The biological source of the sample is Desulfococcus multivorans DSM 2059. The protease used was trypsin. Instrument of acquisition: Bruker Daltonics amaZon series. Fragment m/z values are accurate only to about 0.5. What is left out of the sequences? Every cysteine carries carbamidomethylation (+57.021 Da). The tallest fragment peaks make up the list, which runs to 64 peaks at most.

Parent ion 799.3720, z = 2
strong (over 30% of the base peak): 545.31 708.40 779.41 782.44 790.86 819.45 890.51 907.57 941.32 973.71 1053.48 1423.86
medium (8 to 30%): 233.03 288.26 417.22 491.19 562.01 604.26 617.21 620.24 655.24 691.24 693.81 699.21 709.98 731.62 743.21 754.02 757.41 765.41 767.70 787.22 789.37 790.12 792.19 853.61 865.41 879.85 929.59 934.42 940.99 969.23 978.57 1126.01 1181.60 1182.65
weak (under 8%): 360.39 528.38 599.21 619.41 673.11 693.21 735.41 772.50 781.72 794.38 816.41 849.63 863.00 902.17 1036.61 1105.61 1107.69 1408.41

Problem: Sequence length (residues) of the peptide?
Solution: Length: 13 residues.

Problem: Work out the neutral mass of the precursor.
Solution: 1596.729 Da, obtained as 2 × (m/z − 1.00728).

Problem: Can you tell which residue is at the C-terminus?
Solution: Arginine [R].

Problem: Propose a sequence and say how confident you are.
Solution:
1) LFDDEAQAYQELR: 0.99

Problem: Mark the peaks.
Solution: 233.03 [a2], 288.26 [y2], 417.22 [y3], 491.19 [b4], 528.38 [y4-NH3], 545.31 [y4], 620.24 [b5], 691.24 [b6], 708.40 [y5], 743.21 [y12^2+], 779.41 [y6], 790.86 [precursor-H2O^2+], 819.45 [b7], 890.51 [b8], 907.57 [y7], 978.57 [y8], 1036.61 [b9-NH3], 1053.48 [b9], 1107.69 [y9], 1181.60 [b10], 1182.65 [b10 isotope], 1423.86 [b12]

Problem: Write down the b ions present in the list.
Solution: b4, b5, b6, b7, b8, b9, b10 and b12.